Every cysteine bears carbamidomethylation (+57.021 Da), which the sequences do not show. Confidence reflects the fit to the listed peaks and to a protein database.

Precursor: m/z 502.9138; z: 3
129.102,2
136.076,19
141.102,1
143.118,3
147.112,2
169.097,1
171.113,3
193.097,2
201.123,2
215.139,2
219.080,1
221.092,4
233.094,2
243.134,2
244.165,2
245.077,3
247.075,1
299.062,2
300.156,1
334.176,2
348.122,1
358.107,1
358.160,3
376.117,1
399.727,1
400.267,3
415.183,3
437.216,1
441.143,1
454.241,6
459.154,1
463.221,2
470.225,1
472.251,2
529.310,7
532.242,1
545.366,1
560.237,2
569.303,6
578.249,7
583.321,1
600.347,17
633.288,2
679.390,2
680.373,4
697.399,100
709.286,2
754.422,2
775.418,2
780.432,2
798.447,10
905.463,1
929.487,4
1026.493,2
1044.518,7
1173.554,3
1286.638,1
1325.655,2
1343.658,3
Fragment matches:
ion	m/z
y_1-18	129.102
imm(Y)	136.076
internal PA-28	141.102
internal GL-28	143.118
y_1	147.112
internal PA	169.097
internal GL	171.113
a_2	193.097
internal LE-28	215.139
internal DM-28	219.080
b_2	221.092
internal MT	233.094
internal LE	243.134
y_2	244.165
internal ED	245.077
internal DM	247.075
internal GLE	300.156
b_3	334.176
internal DMT	348.122
internal EDM-18	358.107
internal LED	358.160
internal EDM	376.117
y_7^2	399.727
y_3	400.267
internal GLED	415.183
internal PAER	454.241
b_4	463.221
y_4	529.310
b_5-18	560.237
b_5	578.249
y_5-17	583.321
y_5	600.347
y_6-18	679.390
y_6-17	680.373
y_6	697.399
b_6	709.286
y_7-18	780.432
y_7	798.447
y_8	929.487
y_9	1044.518
y_10	1173.554
y_11	1286.638
y_12-18	1325.655
y_12	1343.658
Rank 1: YGLEDMTPAERPK (prob. 0.99)
PTMs: none
Formula: C65H103N17O22S
Precursor error: +0.8 ppm
Share of listed intensity explained: 90%
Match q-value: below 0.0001
Precursor neutral mass: 1505.720 Da

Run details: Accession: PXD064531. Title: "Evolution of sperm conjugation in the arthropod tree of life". Sample details: organism: Cuerna striata; material: spermatostyles (pooled from several males); extract: SDS-PAGE gel slice, in-gel tryptic digest; fraction: gel slice 2. The digest was prepared with trypsin. MS/MS acquired on Orbitrap Fusion Lumos.